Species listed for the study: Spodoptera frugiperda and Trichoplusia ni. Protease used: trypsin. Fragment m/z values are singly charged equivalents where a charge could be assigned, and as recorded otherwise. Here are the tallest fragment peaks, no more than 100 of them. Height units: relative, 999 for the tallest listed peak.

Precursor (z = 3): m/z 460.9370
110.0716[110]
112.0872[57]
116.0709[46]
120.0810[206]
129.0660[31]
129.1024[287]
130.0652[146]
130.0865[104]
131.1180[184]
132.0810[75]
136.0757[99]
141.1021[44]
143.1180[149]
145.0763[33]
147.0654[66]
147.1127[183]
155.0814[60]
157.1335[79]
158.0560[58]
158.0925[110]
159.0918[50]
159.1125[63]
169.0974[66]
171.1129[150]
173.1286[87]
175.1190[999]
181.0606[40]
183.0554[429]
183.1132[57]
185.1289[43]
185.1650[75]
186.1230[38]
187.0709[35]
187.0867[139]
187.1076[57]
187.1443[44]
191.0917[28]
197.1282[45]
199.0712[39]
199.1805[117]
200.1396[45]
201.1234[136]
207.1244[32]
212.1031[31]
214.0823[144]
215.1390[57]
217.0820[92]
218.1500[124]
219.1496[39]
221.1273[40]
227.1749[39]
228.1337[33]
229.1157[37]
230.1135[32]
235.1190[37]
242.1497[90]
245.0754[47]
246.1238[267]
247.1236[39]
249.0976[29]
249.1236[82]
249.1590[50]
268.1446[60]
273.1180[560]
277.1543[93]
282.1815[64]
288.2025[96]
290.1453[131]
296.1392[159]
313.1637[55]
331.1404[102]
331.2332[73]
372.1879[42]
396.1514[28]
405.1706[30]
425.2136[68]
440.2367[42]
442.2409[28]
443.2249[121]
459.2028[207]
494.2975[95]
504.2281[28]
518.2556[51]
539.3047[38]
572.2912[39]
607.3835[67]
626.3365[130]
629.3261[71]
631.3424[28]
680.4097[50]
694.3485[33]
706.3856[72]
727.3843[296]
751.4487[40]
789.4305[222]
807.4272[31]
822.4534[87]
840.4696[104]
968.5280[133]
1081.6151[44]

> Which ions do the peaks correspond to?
[(175.1190, "y(1) +R"), (440.2367, "y(3) +QH"), (539.3047, "y(4) +V"), (626.3365, "y(5) +S"), (727.3843, "y(6) +T"), (840.4696, "y(7) +I"), (968.5280, "y(9) +GA"), (1081.6151, "y(10) +L"), (201.1234, "b(2) +LS"), (158.0925, "y(1)-NH3"), (822.4534, "y(7)-H2O"), (183.1132, "b(2)-H2O"), (282.1815, "b(3)-H2O"), (173.1286, "a(2)"), (242.1497, "internal LGA"), (110.0716, "imm(H)"), (112.0872, "imm(R-NH3)")]

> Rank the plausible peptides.
LSVLGAITSVQHR (0.99)